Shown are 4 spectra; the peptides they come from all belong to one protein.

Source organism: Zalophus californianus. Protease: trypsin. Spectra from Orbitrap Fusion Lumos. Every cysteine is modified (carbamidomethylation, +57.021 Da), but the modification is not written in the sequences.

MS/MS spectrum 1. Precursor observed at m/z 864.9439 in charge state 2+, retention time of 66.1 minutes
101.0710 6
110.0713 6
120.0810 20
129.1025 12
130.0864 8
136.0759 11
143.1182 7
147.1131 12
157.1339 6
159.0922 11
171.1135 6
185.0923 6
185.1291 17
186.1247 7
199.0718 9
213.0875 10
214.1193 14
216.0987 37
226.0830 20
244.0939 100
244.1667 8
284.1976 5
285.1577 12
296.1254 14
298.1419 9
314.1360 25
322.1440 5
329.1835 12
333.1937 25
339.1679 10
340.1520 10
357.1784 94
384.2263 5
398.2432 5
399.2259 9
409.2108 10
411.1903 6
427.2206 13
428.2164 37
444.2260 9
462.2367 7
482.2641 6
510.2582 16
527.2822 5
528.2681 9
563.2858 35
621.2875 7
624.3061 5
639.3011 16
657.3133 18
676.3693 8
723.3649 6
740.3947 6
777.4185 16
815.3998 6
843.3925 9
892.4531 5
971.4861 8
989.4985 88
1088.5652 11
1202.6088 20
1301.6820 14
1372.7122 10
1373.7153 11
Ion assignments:
244.0939  b2
357.1784  b3
989.4985  y8
216.0987  a2
428.2164  b4
563.2858  y4
333.1937  y2
314.1360  int(PDT)
226.0830  b2-H2O
1202.6088  y10
657.3133  int(PDTITE)
185.1291  int(LA)
777.4185  y6
510.2582  b5-NH3
296.1254  int(PDT-H2O)
214.1193  int(VN)
1301.6820  y11
427.2206  int(PDTI)
285.1577  int(AVN)
147.1131  y1
129.1025  y1-H2O
329.1835  a3
159.0922  immonium W
1088.5652  y9
1373.7153  y12 isotope
1372.7122  y12
339.1679  b3-H2O
340.1520  b3-NH3
213.0875  int(PD)
528.2681  int(PDTIT)
444.2260  y3-H2O
130.0864  y1-NH3
971.4861  y8-H2O
676.3693  y5
186.1247  int(VN-CO)
462.2367  y3
143.1182  int(AV-CO)
740.3947  b7
723.3649  b7-NH3
157.1339  int(LA-CO)
411.1903  b4-NH3
185.0923  int(PD-CO)
171.1135  int(AV)
527.2822  b5
384.2263  int(AVNV)
624.3061  b6-NH3
284.1976  int(LAV)
398.2432  int(LAVN)
892.4531  y7
Peptide call: NELAVNVPDTITEWK
Confidence: 99%

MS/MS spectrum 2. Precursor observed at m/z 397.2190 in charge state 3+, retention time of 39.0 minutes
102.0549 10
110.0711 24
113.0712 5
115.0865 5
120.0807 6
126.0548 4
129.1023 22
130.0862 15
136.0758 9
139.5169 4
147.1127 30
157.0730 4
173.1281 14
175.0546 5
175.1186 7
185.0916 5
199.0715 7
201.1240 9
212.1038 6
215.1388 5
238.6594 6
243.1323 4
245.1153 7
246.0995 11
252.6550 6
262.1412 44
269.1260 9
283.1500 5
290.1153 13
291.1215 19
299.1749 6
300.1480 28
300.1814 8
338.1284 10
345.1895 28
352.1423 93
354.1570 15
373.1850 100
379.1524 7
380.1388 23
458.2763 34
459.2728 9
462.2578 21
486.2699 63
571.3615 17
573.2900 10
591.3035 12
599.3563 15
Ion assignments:
373.1850  b3
486.2699  b4
262.1412  y2
458.2763  a4
147.1127  y1
345.1895  a3
129.1023  y1-H2O
462.2578  y4
571.3615  a5
130.0862  y1-NH3
599.3563  b5
173.1281  int(SL-CO)
591.3035  y5
102.0549  immonium E
573.2900  y5-H2O
201.1240  int(SL)
300.1814  b5++
245.1153  y2-NH3
Peptide call: RSELLESLDK
Confidence: 99%

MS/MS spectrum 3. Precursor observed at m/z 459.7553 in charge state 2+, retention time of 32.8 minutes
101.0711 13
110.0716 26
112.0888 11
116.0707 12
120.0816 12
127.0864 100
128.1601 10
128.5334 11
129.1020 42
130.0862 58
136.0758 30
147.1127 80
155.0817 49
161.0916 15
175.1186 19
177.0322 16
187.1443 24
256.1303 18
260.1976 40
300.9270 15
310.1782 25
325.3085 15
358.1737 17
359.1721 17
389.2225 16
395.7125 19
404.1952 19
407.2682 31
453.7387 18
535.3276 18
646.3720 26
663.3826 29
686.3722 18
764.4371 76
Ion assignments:
127.0864  a2
147.1127  y1
764.4371  y6
130.0862  y1-NH3
155.0817  b2
129.1020  y1-H2O
260.1976  y2
407.2682  y3
663.3826  y5
404.1952  int(QQF)
535.3276  y4
256.1303  b3
358.1737  int(TQQ)
389.2225  int(QFI)
101.0711  immonium Q
120.0816  immonium F
Peptide call: GPTQQFIK
Confidence: 99%

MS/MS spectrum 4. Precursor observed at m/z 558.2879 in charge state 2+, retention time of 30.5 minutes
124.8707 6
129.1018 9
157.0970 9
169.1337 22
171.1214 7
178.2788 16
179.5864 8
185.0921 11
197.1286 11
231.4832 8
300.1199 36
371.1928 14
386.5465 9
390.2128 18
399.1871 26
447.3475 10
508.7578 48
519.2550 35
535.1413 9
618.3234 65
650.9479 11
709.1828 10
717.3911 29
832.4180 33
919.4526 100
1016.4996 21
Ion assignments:
919.4526  y9
618.3234  y6
508.7578  y10++
300.1199  int(PSD)
519.2550  y5
832.4180  y8
717.3911  y7
399.1871  b4
169.1337  a2
1016.4996  y10
390.2128  y4
371.1928  a4
185.0921  int(PS)
197.1286  b2
157.0970  int(PS-CO)
Peptide call: VPSDVVEGSAR
Confidence: 99%

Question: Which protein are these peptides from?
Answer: Pregnancy zone protein-like isoform X1 (LOC113922136, A0A6J2D000).

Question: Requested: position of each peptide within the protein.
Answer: GPTQQFIK (106-113), NELAVNVPDTITEWK (754-768), VPSDVVEGSAR (937-947), RSELLESLDK (1164-1173).

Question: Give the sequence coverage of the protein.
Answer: covered=44; length=1478 residues; coverage=3%